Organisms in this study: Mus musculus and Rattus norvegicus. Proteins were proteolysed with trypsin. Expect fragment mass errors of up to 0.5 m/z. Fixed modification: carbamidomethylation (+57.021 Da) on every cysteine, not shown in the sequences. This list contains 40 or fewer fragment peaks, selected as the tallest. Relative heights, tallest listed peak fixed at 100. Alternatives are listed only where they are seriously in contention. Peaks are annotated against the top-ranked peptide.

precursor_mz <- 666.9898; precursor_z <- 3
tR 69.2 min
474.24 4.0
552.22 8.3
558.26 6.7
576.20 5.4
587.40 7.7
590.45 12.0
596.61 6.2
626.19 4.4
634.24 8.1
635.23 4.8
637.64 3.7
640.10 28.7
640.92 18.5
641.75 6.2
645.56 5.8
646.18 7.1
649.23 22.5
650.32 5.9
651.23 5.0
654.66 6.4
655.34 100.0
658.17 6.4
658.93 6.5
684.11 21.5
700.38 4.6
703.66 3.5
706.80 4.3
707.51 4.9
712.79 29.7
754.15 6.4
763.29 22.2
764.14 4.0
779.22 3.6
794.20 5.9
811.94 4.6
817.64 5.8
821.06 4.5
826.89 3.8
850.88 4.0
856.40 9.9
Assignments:
* 474.24 = y4
* 587.40 = y5 +L
* 700.38 = y6 +L
* 684.11 = y12 2+
* 712.79 = y13 2+ +G
* 576.20 = b5
* 856.40 = b16 2+
* 763.29 = b14 2+ or y14 2+
Likeliest peptide: [Gln->pyro-Glu]-QTDM[Oxidation]TGSSQNHLLLDALR [0.99]
Molecular formula: C82H135N25O31S
Matched intensity: 24%
Backbone bonds with an ion: 6 of 17
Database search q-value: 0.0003
Residues the ladder does not order: Q1-T5, S7-L12, D15-A16, L17-R18